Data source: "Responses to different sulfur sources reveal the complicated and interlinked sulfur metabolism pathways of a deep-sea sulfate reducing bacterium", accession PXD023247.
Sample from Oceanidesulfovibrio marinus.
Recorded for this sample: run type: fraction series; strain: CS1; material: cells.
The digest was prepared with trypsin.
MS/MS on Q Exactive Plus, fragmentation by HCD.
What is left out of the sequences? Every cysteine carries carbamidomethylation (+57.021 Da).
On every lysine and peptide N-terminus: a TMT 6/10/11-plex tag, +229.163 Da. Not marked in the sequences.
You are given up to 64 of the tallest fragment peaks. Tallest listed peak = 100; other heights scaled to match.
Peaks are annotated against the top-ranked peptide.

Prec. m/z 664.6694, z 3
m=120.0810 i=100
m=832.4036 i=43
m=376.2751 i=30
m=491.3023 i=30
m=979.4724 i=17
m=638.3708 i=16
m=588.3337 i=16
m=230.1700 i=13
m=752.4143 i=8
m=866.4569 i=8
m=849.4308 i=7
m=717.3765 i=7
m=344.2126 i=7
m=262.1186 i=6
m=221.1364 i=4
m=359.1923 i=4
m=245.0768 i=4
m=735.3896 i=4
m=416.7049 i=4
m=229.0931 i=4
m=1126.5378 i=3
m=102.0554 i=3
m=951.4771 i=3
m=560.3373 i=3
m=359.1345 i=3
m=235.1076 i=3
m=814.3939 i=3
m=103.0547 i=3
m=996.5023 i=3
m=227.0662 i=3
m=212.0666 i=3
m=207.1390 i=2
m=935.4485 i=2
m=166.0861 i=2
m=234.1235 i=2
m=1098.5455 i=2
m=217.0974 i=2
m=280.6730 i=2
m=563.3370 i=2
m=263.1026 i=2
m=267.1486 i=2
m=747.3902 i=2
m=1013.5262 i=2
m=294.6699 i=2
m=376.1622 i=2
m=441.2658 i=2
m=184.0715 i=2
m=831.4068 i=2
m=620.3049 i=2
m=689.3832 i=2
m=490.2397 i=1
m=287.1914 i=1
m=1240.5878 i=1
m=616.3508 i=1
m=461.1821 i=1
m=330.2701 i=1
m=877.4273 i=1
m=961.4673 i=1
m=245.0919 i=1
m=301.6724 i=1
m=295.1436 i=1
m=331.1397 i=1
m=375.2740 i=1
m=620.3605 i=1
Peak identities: {"376.2751": "y(1)", "491.3023": "y(2)", "638.3708": "y(3)", "752.4143": "y(4)", "866.4569": "y(5)", "1013.5262": "y(6)", "287.1914": "b(1)", "344.2126": "b(2)", "441.2658": "b(3)", "588.3337": "b(4)", "717.3765": "b(5)", "832.4036": "b(6)", "979.4724": "b(7)", "1126.5378": "b(8)", "1240.5878": "b(9)", "620.3605": "y(3)-H2O", "735.3896": "y(4)-NH3", "849.4308": "y(5)-NH3", "996.5023": "y(6)-NH3", "814.3939": "b(6)-H2O", "961.4673": "b(7)-H2O", "560.3373": "a(4)", "689.3832": "a(5)", "951.4771": "a(7)", "1098.5455": "a(8)", "227.0662": "internal ED-H2O", "229.0931": "internal NN", "234.1235": "internal FN-CO", "235.1076": "internal DF-CO", "245.0768": "internal ED", "262.1186": "internal FN", "263.1026": "internal DF", "267.1486": "internal FF-CO", "295.1436": "internal FF", "376.1622": "internal FNN", "102.0554": "imm. E", "120.0810": "imm. F", "230.1700": "whole tag"}
Possible identities:
- GGPFEDFFNNFDK (prob. 99%)
Calculated monoisotopic mass: 1990.9831 Da
Precursor mass error: +1.7 ppm
Cleavages seen: 12 of 12
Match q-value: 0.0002
Protein's organism: Oceanidesulfovibrio marinus
Observed mass: 1990.986 Da